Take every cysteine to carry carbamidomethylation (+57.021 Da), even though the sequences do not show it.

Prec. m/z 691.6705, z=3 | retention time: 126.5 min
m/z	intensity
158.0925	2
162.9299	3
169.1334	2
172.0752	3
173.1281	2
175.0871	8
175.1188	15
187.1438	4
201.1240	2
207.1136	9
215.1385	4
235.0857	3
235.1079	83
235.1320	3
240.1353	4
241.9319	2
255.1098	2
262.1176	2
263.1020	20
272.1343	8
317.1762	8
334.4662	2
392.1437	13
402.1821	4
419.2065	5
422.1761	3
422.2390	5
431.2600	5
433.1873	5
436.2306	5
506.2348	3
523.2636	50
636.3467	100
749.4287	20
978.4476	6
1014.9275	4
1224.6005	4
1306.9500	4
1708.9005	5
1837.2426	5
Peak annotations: 175.12: y1+, 436.23: y3+, 523.26: y4+, 636.35: y5+, 749.43: y6+, 1224.60: y10+, 263.10: b2+, 392.14: b3+, 978.45: b8+, 158.09: y1-NH3+, 272.13: y2-NH3+, 419.21: y3-NH3+, 506.23: y4-NH3+, 235.11: a2+, 173.13: int. LS-CO, 187.14: int. TI-CO, 201.12: int. LS, 215.14: int. TI, 262.12: int. FN
Peptide matches:
  DFELSKEEMNTILSFNR 0.99
Modified residues: none
Formula: C90H141N23O31S
Backbone bonds with an ion: 9 of 16
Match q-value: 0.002
Observed mass: 2071.990 Da
Residues the ladder does not order: D1-F2, L4-E7, M9-T11, F15-N16

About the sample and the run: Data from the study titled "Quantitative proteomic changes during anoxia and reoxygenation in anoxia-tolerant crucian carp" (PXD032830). Conditions of this sample: organism: Carassius carassius. The peptides come from proteins digested with trypsin. MS/MS acquired on Q Exactive.